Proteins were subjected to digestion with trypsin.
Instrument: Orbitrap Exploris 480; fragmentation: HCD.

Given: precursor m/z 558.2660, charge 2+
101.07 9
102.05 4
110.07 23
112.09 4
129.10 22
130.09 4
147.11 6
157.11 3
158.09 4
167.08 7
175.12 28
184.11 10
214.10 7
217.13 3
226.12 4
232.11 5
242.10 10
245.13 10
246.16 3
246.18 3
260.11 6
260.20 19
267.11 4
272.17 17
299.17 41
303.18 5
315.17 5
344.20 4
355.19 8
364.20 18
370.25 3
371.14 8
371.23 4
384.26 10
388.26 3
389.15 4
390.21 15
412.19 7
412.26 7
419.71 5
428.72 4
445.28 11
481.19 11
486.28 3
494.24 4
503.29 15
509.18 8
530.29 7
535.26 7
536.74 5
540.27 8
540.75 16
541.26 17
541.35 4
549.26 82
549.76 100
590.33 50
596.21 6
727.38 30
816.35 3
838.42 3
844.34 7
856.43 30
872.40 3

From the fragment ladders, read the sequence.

Neutral mass 1114.517 Da (precursor m/z 558.2660, 2+).

y ions in order from the C-terminus, measured from water plus a proton (19.018):
y1 175.12: +156.10 = R
y2 246.16: +71.04 = A
y3 303.18: +57.02 = G
y4 390.21: +87.03 = S
y5 503.29: +113.08 = L/I
y6 590.33: +87.04 = S
y7 727.38: +137.05 = H
y8 856.43: +129.05 = E
The whole peptide (MH+) lies 259.09 above the last y ion, matching tentatively C + R, or M + Q, order unknown

b series, reading in from the N-terminus, initial value a proton (1.007):
b2 260.11: +259.10 = tentatively C + R, or M + Q, order unknown
b3 389.15: +129.04 = E

So far the sequence reads (259.10 Da)EHSLSGAR, with masses in place of the unread parts. Read L as L or I.

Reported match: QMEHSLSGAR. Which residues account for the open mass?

Gap 259.10 -> QM (259.099)
Total: 1114.519 Da calculated, 1114.517 Da from the precursor.

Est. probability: 99%
Identified fragments: y1 175.12, y2 246.16, y3 303.18, y4 390.21, y5 503.29, y6 590.33, y7 727.38, y7^2 364.20, y8 856.43, y8^2 428.72, y9^2 494.24, b2 260.11, b3 389.15, y1-H2O 157.11, y1-NH3 158.09, y7-H2O^2 355.19, y8-H2O 838.42, y8-H2O^2 419.71, b2-H2O 242.10, b3-H2O 371.14, b4-NH3 509.18, b5-NH3 596.21, a1 101.07, a2 232.11, parent-H2O^2 549.26, parent-NH3^2 549.76, EH internal 267.11, imm. E 102.05, imm. H 110.07, imm. R-NH3 112.09